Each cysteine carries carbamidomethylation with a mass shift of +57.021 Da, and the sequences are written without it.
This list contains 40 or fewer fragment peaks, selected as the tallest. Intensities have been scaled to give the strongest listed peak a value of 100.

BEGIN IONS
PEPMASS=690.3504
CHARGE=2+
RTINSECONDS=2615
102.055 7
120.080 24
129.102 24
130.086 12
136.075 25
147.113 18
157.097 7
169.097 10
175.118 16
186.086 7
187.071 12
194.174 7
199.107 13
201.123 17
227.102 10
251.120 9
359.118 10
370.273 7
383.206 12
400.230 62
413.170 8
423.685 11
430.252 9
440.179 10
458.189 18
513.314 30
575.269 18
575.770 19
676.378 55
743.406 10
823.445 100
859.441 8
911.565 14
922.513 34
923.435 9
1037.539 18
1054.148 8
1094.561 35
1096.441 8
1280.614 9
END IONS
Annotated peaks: y1 +R (175.118) | y4 +PAG (400.230) | y5 +L (513.314) | y6 +Y (676.378) | y7 +F (823.445) | y8 +V (922.513) | y9 +D (1037.539) | y10 +G (1094.561) | y12 +GE (1280.614) | b2 +VG (157.097) | b5 +EGD (458.189) | y4-17 (383.206) | b5-18 (440.179) | a2 (129.102) | internal-PA (169.097) | internal-GE (187.071) | internal-GEGD (359.118) | immonium E (102.055) | immonium F (120.080) | immonium Y (136.075)
Proposed peptide: VGEGDVFYLPAGR 0.99
Chemical formula: C63H94N16O19 | Precursor error: -1.4 ppm | Matched intensity: 70% | Bond coverage: 10 of 12 | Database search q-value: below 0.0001 | Neutral mass: 1378.686 Da | Stretches of unproven order: P10-G12

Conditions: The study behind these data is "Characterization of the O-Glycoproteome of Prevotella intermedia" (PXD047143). The sample comes from Prevotella intermedia ATCC 25611 = DSM 20706. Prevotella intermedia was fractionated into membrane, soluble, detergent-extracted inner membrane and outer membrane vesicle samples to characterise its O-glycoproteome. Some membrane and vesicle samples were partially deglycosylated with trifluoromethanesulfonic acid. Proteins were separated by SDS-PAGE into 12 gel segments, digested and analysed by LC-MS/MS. The sample: strain: ATCC 25611. Digestion enzyme: trypsin. Analysis was carried out on Orbitrap Fusion Lumos.